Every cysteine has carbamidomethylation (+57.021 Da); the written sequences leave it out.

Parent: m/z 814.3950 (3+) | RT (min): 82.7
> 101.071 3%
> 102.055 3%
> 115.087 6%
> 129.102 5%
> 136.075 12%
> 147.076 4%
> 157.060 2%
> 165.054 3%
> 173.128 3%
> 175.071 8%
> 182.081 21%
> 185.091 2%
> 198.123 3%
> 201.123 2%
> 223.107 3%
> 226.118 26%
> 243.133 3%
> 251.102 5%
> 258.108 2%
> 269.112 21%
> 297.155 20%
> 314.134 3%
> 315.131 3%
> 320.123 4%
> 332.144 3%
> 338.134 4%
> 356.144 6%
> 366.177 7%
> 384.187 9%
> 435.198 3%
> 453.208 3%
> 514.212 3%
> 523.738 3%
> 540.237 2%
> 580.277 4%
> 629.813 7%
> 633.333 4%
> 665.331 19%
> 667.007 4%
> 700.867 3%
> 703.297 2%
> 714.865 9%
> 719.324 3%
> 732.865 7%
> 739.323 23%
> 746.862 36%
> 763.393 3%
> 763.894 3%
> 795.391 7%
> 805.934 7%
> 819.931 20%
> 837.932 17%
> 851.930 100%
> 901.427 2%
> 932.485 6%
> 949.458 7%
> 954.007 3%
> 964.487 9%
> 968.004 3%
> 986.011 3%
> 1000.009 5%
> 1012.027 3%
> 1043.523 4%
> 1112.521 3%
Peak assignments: 182.08 -> y1 +Y, 269.11 -> y2 +S, 356.14 -> y3 +S, 514.21 -> y5 +AS, 739.32 -> y7 +PQ, 949.46 -> y9 +PL, 1112.52 -> y10 +Y, 719.32 -> b6, 523.74 -> b9^2 +TPE, 580.28 -> b10^2 +L, 629.81 -> b11^2 +V, 665.33 -> b12^2 +A, 746.86 -> b13^2 +Y, 795.39 -> b14^2 +P, 851.93 -> b15^2 +L, 964.49 -> b17^2 +PQ, 1000.01 -> b18^2 +A, 1043.52 -> b19^2 +S, 251.10 -> y2-18, 338.13 -> y3-18, 147.08 -> internal-SS-28, 157.06 -> internal-SS-18, 175.07 -> internal-SS, 198.12 -> internal-PQ-28, 226.12 -> internal-PQ, 243.13 -> internal-EL, 297.16 -> internal-PQA, 314.13 -> internal-DTP, 384.19 -> internal-PQAS, 101.07 -> imm. Q, 102.06 -> imm. E, 136.08 -> imm. Y
Candidates, best first:
1. RM[Oxidation]GSRDTPELVAYPLPQASSSY	99%
Chemical formula: C105H165N29O36S | Share of listed intensity explained: 72% | Bonds covered: 13 of 21 | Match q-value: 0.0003 | Organism: Homo sapiens | Order not shown by the fragments: R1-D6, T7-E9, P16-Q17

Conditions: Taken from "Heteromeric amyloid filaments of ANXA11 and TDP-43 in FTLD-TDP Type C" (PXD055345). The analysed material came from Homo sapiens. Conditions of this sample: material: prefrontal cortex, sarkosyl-insoluble filament extract; clinical group: FTLD-TDP type C; extract: sarkosyl-insoluble, chymotrypsin digest; fraction: 1. Digestion enzyme: chymotrypsin. Instrument: Q Exactive Plus (fragmentation by HCD).